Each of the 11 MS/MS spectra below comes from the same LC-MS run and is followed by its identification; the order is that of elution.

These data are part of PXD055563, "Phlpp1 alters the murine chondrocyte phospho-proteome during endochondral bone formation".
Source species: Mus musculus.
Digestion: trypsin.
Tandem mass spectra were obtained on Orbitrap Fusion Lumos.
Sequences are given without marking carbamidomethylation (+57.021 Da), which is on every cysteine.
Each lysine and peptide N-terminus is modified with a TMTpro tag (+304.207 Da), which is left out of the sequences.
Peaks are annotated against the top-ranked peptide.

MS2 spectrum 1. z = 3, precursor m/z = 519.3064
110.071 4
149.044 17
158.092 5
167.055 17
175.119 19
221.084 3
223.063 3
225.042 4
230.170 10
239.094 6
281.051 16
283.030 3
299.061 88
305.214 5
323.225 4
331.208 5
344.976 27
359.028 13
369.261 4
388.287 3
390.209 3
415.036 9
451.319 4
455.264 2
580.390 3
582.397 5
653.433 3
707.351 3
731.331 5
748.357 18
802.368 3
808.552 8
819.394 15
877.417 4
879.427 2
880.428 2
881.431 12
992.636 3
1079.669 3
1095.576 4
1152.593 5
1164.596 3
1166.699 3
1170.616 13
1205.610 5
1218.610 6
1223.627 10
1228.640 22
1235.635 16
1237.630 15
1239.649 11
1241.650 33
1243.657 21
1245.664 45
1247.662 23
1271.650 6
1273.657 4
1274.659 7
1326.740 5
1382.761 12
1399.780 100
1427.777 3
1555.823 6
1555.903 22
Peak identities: 158.092 = y1-NH3; 175.119 = y1; 305.214 = cleaved tag; 369.261 = b1^2+; 390.209 = y3; 731.331 = y7-NH3; 748.357 = y7; 802.368 = y8-NH3; 808.552 = b2; 819.394 = y8; 992.636 = b4; 1079.669 = b5; 1166.699 = b6; 1555.903 = precursor
Suggested sequence: KAPSSSSQR (confidence 0.90)
Theoretical neutral mass: 1554.8975 Da
Precursor error: -0.1 ppm
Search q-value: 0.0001
Taxon: Mus musculus
Residues the ladder does not order: P3-S4, S7-Q8

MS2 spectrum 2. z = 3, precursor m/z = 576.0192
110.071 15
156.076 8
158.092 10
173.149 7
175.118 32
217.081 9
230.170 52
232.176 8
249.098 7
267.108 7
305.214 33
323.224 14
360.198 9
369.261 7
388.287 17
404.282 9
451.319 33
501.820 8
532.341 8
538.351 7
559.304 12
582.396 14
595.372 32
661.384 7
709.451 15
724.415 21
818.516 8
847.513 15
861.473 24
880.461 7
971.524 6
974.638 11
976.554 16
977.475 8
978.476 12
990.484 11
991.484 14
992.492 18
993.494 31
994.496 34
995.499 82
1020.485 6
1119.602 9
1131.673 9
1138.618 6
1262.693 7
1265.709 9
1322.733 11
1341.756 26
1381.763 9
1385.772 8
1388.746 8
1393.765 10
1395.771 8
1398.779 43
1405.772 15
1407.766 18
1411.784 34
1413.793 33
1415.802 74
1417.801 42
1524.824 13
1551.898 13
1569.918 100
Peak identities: 110.071 = immonium H; 305.214 = cleaved tag; 369.261 = b1^2+; 451.319 = y1; 501.820 = b3^2+; 538.351 = y2; 595.372 = y3; 724.415 = y4; 861.473 = y5; 971.524 = y6-H2O; 974.638 = a3; 1131.673 = b4
Suggested sequence: KQHEGSK (confidence 0.90)
Theoretical neutral mass: 1725.0355 Da
Precursor error: +0.2 ppm
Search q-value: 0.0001
Taxon: Mus musculus
Residues the ladder does not order: none

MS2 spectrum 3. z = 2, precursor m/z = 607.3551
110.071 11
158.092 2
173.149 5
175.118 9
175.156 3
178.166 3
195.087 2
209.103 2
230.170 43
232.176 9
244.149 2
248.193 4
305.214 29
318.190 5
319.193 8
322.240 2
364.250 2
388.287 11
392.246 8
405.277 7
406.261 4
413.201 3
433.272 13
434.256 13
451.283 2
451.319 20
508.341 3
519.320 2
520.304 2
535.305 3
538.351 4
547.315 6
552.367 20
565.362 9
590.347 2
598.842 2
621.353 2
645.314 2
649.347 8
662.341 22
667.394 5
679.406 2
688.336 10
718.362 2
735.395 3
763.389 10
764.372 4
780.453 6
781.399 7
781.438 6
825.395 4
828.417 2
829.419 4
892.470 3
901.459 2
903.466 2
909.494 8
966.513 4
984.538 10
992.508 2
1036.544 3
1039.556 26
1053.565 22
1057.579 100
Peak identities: 305.214 = cleaved tag; 405.277 = a2; 433.272 = b2; 451.319 = y1; 508.341 = y2; 520.304 = b3; 565.362 = y3; 598.842 = precursor-NH3^2+; 621.353 = a4; 649.347 = b4; 735.395 = a6; 763.389 = b6; 781.438 = y5
Suggested sequence: GASEGGK (confidence 0.90)
Theoretical neutral mass: 1212.6959 Da
Precursor error: -0.2 ppm
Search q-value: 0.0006
Taxon: Mus musculus
Residues the ladder does not order: G1-A2

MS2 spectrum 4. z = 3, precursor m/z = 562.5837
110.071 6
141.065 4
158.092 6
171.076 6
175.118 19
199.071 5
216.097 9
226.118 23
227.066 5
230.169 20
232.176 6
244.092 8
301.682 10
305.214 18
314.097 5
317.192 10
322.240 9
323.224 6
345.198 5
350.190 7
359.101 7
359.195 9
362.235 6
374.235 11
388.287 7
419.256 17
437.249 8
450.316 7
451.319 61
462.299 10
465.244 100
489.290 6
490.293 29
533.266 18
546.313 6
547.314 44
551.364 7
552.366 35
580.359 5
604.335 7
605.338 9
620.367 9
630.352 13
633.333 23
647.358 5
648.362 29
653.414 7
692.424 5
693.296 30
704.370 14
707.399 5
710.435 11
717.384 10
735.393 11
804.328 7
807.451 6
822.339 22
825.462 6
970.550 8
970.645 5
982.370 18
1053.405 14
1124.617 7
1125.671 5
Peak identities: 158.092 = y1-NH3; 175.118 = y1; 305.214 = cleaved tag; 317.192 = y3; 437.249 = a1; 465.244 = b1; 533.266 = y5; 605.338 = a3; 633.333 = b3; 693.296 = y6; 704.370 = b4; 804.328 = y7-H2O; 822.339 = y7; 982.370 = y8; 1053.405 = y9
Suggested sequence: CPAACECSEAAR (confidence 0.99)
Theoretical neutral mass: 1684.7292 Da
Precursor error: +0.0 ppm
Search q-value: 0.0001
Taxon: Mus musculus
Residues the ladder does not order: P2-A3, S8-E9
Probable co-eluting peptide: GGAGTSQDGTTK, charge 3, m/z 563.31; its peaks: 419.256 = b2; 451.319 = y1; 490.293 = b3; 547.314 = b4; 552.366 = y2; 648.362 = b5; 653.414 = y3; 710.435 = y4; 735.393 = b6; 825.462 = y5

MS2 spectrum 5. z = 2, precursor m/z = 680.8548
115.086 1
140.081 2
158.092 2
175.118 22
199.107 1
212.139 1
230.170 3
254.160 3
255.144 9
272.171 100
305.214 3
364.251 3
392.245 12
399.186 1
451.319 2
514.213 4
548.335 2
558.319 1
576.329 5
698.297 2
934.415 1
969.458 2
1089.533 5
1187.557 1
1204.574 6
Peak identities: 158.092 = y1-NH3; 175.118 = y1; 199.107 = internal PT; 254.160 = y2-H2O; 255.144 = y2-NH3; 272.171 = y2; 305.214 = cleaved tag; 364.251 = a1; 392.245 = b1; 399.186 = internal PTAE; 514.213 = internal PTAED; 548.335 = a3; 558.319 = b3-H2O; 576.329 = b3; 969.458 = y9; 1089.533 = b8
Suggested sequence: SPSPTAEDPR (confidence 0.90)
Theoretical neutral mass: 1359.6955 Da
Precursor error: -0.3 ppm
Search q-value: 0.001
Taxon: Mus musculus
Residues the ladder does not order: P2-S3, P4-D8

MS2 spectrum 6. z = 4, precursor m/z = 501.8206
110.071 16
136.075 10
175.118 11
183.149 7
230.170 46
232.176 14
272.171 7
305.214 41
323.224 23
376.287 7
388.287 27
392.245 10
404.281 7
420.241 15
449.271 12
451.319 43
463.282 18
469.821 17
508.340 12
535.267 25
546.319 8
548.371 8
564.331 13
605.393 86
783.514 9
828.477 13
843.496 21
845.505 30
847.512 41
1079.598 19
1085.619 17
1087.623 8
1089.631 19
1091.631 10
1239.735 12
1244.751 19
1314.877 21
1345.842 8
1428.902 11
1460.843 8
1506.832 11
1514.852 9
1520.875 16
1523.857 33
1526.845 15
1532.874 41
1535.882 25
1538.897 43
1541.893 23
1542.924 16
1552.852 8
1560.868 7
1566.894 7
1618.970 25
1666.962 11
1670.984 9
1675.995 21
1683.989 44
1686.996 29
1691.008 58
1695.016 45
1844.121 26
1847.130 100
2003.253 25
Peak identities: 305.214 = cleaved tag; 392.245 = a1; 420.241 = b1; 451.319 = y1; 508.340 = y2; 535.267 = b2; 605.393 = y3
Suggested sequence: DDKKPGK (confidence 0.90)
Theoretical neutral mass: 2003.2522 Da
Precursor error: +0.6 ppm
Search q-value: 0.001
Residues the ladder does not order: none

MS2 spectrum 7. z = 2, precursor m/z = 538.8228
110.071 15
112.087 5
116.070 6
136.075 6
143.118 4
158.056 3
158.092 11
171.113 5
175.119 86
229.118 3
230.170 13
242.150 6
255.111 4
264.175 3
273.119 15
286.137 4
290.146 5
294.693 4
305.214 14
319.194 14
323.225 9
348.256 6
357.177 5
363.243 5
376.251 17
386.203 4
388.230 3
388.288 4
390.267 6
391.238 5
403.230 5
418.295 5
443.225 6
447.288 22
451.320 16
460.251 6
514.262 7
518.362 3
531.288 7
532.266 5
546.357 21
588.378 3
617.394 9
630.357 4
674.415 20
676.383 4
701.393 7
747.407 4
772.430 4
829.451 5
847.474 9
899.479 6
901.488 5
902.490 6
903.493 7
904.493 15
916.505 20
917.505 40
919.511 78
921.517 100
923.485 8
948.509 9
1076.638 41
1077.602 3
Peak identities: 112.087 = immonium R-NH3; 158.092 = y1-NH3; 175.119 = y1; 242.150 = internal AVA; 273.119 = y2-NH3; 290.146 = y2; 305.214 = cleaved tag; 348.256 = a1; 357.177 = internal AGLD; 376.251 = b1; 386.203 = y3-NH3; 403.230 = y3; 443.225 = y4-NH3; 447.288 = b2; 460.251 = y4; 514.262 = y5-NH3; 518.362 = a3; 531.288 = y5; 546.357 = b3; 617.394 = b4; 630.357 = y6; 674.415 = b5; 701.393 = y7; 1076.638 = precursor
Suggested sequence: AAVAGLDR (confidence 0.99)
Theoretical neutral mass: 1075.6310 Da
Precursor error: -0.0 ppm
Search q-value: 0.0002
Taxon: Mus musculus
Residues the ladder does not order: none

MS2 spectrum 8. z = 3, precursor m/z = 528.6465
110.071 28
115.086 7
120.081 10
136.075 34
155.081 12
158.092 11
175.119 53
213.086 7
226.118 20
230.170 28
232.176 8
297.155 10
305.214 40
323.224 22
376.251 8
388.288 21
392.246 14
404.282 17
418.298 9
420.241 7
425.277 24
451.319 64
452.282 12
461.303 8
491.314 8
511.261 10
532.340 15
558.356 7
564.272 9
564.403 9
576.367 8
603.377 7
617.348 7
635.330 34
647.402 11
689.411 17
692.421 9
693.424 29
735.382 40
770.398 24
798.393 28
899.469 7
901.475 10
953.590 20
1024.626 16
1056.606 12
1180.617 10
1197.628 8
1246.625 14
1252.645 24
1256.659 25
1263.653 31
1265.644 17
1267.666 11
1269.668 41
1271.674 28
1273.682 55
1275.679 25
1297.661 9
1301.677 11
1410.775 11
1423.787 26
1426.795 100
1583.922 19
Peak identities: 158.092 = y1-NH3; 175.119 = y1; 305.214 = cleaved tag; 392.246 = b1; 425.277 = y4^2+; 491.314 = b2; 735.382 = b4; 1583.922 = precursor
Suggested sequence: SVEDLKER (confidence 0.90)
Theoretical neutral mass: 1582.9176 Da
Precursor error: +0.1 ppm
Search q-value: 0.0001
Taxon: Mus musculus
Residues the ladder does not order: E3-D4, L5-E7

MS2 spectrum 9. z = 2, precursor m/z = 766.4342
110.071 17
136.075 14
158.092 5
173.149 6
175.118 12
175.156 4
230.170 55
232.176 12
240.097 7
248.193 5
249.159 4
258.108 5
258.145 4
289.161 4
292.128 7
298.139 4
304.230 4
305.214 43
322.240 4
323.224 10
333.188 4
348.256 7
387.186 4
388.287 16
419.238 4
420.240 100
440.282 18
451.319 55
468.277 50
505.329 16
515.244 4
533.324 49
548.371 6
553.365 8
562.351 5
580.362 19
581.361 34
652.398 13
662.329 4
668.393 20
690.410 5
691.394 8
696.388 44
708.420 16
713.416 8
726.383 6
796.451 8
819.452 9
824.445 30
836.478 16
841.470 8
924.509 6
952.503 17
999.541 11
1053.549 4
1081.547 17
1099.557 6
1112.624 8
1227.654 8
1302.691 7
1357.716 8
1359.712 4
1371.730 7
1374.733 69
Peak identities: 136.075 = immonium Y; 240.097 = internal QE-H2O; 258.108 = internal QE; 292.128 = internal YQ; 305.214 = cleaved tag; 420.240 = b1; 451.319 = y1; 505.329 = a2; 533.324 = b2; 562.351 = y2-H2O; 580.362 = y2; 668.393 = a3; 690.410 = y3-H2O; 691.394 = y3-NH3; 696.388 = b3; 708.420 = y3; 796.451 = a4; 819.452 = y4-NH3; 824.445 = b4; 836.478 = y4; 924.509 = a5; 952.503 = b5; 999.541 = y5; 1053.549 = a6; 1081.547 = b6; 1112.624 = y6
Suggested sequence: DLYQQEK (confidence 0.99)
Theoretical neutral mass: 1530.8539 Da
Precursor error: -0.0 ppm
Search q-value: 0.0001
Taxon: Mus musculus
Residues the ladder does not order: none

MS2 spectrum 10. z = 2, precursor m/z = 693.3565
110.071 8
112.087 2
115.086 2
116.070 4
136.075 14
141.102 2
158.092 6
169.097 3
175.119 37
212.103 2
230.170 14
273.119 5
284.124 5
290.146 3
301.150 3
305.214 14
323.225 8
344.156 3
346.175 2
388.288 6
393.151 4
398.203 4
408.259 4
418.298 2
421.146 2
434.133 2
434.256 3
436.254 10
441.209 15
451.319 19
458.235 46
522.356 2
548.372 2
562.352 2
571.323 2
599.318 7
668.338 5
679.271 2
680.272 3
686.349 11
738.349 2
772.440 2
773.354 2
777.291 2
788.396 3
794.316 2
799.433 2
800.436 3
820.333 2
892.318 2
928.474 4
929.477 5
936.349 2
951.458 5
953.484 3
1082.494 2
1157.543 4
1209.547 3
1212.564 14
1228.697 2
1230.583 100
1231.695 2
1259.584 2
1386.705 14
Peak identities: 112.087 = immonium R-NH3; 136.075 = immonium Y; 158.092 = y1-NH3; 175.119 = y1; 273.119 = y2-NH3; 284.124 = internal PAD; 290.146 = y2; 305.214 = cleaved tag; 344.156 = y3-NH3; 408.259 = a1; 436.254 = b1; 441.209 = y4-NH3; 458.235 = y4; 571.323 = a2; 599.318 = b2; 668.338 = b3-H2O; 686.349 = b3; 799.433 = b4; 928.474 = b5
Suggested sequence: MYSIEPADR (confidence 0.99)
Theoretical neutral mass: 1384.6981 Da
Precursor error: +0.2 ppm
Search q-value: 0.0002
Taxon: Mus musculus
Residues the ladder does not order: P6-A7

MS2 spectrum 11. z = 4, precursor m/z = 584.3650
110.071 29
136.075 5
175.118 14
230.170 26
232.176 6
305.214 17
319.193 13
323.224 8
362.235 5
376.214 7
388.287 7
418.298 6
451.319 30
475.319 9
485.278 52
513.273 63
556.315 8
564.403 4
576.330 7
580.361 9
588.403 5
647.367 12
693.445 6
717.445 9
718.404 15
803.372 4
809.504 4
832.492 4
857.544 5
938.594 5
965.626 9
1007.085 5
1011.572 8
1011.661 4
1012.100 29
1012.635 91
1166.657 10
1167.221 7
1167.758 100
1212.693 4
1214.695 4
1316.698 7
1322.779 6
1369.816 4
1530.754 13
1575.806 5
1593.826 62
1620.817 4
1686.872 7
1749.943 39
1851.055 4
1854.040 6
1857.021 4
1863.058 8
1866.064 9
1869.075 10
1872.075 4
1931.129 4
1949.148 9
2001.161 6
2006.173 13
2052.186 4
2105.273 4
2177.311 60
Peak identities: 305.214 = cleaved tag; 418.298 = b1; 451.319 = y1; 580.361 = y2; 965.626 = b3; 1322.779 = b6; 1369.816 = y6
Suggested sequence: LKDLEDKEK (confidence 0.90)
Theoretical neutral mass: 2333.4312 Da
Precursor error: -0.1 ppm
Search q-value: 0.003
Taxon: Mus musculus
Residues the ladder does not order: K2-D3, L4-D6